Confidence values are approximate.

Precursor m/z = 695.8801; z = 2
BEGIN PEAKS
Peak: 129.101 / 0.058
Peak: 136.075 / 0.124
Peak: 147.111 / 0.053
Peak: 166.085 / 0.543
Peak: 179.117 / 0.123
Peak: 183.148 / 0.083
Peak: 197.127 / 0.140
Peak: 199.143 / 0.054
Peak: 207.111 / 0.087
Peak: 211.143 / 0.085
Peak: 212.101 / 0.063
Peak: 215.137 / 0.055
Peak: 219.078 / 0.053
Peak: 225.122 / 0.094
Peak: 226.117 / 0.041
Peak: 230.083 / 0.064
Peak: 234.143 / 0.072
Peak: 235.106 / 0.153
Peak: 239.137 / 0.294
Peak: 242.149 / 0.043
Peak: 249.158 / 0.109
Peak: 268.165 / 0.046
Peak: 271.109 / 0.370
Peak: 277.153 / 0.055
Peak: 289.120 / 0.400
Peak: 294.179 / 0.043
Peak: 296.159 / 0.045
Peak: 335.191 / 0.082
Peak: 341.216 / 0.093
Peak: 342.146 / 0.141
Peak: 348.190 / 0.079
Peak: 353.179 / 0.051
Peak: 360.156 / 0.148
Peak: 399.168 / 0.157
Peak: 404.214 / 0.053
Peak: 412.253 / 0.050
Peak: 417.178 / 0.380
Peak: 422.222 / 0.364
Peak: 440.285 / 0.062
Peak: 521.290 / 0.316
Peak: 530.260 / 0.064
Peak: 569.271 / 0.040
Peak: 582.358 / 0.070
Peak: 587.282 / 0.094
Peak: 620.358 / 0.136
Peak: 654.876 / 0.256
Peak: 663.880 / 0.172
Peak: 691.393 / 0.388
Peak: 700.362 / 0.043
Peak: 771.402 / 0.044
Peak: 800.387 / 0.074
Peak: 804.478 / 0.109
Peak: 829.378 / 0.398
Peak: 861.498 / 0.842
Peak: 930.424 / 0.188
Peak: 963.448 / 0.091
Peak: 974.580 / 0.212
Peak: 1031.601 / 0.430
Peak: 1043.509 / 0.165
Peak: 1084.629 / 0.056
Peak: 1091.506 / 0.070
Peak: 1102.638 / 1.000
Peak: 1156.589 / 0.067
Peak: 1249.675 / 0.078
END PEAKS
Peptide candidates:
1. [+42.0106]-VM[+15.9949]AGLGIAVVSTSK, probability 0.70
Peak identities:
mz,ion
147.11,y1
234.14,y2
335.19,y3
422.22,y4
521.29,y5
620.36,y6
691.39,y7
804.48,y8
861.50,y9
974.58,y10
1031.60,y11
1102.64,y12
1249.68,y13
289.12,b2
360.16,b3
417.18,b4
530.26,b5
587.28,b6
700.36,b7
771.40,b8
129.10,y1-H2O
404.21,y4-H2O
1084.63,y12-H2O
225.12,b2-CH4SO
271.11,b2-H2O
296.16,b3-CH4SO
342.15,b3-H2O
353.18,b4-CH4SO
399.17,b4-H2O
569.27,b6-H2O
663.88,prec-CH4SO^2+
199.14,internal VV
219.08,internal M[+15.9949]A
242.15,internal AGL
341.22,internal GLGI

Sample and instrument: Digestion enzyme: trypsin. Run on Orbitrap Fusion Lumos, fragmented with HCD.